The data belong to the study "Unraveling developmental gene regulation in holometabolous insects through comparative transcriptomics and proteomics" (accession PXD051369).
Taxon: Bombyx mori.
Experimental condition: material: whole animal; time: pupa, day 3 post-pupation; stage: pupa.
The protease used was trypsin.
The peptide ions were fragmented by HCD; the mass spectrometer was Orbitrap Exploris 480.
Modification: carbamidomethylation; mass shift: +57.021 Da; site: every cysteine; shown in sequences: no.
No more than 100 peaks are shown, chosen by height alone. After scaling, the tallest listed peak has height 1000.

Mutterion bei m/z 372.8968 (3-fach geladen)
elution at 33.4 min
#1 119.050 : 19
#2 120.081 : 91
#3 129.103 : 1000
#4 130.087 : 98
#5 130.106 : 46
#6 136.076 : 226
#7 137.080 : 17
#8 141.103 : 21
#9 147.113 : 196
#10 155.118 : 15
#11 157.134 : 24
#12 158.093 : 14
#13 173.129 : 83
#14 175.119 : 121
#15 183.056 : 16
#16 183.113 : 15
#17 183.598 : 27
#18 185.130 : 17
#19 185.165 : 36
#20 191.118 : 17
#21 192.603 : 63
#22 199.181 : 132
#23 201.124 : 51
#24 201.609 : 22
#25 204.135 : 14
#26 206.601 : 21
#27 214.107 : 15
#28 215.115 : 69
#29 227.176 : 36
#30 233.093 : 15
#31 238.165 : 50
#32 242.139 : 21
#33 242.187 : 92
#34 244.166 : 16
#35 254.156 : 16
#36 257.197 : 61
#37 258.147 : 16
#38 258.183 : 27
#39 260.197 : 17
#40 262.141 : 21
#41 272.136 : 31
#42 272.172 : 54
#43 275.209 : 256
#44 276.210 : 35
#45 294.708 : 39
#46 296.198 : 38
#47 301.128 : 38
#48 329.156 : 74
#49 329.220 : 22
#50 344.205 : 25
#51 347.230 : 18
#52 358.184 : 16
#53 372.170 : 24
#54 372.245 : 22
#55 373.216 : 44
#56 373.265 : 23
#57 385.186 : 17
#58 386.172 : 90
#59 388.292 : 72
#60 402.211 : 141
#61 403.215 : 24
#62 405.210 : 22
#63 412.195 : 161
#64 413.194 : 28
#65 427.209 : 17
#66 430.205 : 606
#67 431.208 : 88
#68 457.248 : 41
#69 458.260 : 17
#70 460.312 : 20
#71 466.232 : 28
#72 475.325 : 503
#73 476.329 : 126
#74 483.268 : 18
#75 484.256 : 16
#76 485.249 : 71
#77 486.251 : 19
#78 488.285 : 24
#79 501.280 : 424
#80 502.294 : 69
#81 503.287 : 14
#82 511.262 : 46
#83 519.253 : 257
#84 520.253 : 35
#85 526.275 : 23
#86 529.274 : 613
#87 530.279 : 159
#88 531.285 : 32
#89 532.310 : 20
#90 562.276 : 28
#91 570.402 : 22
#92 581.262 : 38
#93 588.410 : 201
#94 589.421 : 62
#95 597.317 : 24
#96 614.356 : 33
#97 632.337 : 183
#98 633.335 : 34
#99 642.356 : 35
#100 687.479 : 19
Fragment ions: 147.113 is y1; 275.209 is y2; 388.292 is y3; 475.325 is y4; 238.165 is y4^2; 588.410 is y5; 294.708 is y5^2; 687.479 is y6; 272.136 is b2; 329.156 is b3; 430.205 is b4; 529.274 is b5; 642.356 is b6; 129.103 is y1-18; 130.087 is y1-17; 257.197 is y2-18; 258.183 is y2-17; 570.402 is y5-18; 412.195 is b4-18; 206.601 is b4-18^2; 511.262 is b5-18; 402.211 is a4; 501.280 is a5; 173.129 is int. TV-28; 183.113 is int. TV-18; 201.124 is int. TV; 242.187 is int. LK; 258.147 is int. GTV; 329.220 is int. SLK; 130.106 is y1-18+i; 276.210 is y2+i; 403.215 is a4+i; 413.194 is b4-18+i; 431.208 is b4+i; 476.329 is y4+i; 530.279 is b5+i; 531.285 is b5+2i
Interpretation: RDGTVISLKK (confidence 0.99)
PTMs: none
Molecular formula: C48H89N15O15
Mass error: +2.1 ppm
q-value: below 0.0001
Precursor neutral mass: 1115.669 Da
Residues whose order the peaks leave open: R1-D2